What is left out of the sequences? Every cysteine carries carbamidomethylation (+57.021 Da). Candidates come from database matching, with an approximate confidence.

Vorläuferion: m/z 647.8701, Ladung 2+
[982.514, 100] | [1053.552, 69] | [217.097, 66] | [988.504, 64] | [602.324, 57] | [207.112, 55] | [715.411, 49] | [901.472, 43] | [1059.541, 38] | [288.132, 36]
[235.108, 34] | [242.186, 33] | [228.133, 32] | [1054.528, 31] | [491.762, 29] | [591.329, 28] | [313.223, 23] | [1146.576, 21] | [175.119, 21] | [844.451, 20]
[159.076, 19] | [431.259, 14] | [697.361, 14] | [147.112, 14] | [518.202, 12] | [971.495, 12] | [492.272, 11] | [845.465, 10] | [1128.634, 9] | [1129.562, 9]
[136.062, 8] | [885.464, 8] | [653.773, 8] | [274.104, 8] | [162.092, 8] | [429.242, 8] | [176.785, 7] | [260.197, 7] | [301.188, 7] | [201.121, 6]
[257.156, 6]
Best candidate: IKAPELDVQGPK (prob. 99%)
Modifications: none | Elemental formula: C58H99N15O18 | Theoretical neutral mass: 1293.7293 Da | Mass error: -2.8 ppm | Share of listed intensity explained: 30% | Observed mass: 1293.726 Da
Interpreted peaks: {"982.51": "y9", "1053.55": "y10", "242.19": "b2", "491.76": "y9 2+", "591.33": "y11 2+", "313.22": "b3", "147.11": "y1", "885.46": "y8", "429.24": "y4", "301.19": "y3"}
Likely also present: FSASGELGNGNIK, 2+, precursor 647.32. Ions: b2 235.11, y2 260.20, y4 431.26, y6 602.32, y7 715.41, y8 844.45, y9 901.47, y10 988.50, y11 1059.54, y12 1146.58

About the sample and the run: The analysed material came from Cricetulus griseus. Sample conditions: strain: CHO-K1 (monoclonal antibody producing); material: cells; medium: SFM-II; treatment: 37 °C (no shift). The enzyme used for digestion was trypsin. MS instrument: Orbitrap Eclipse | fragmentation: HCD.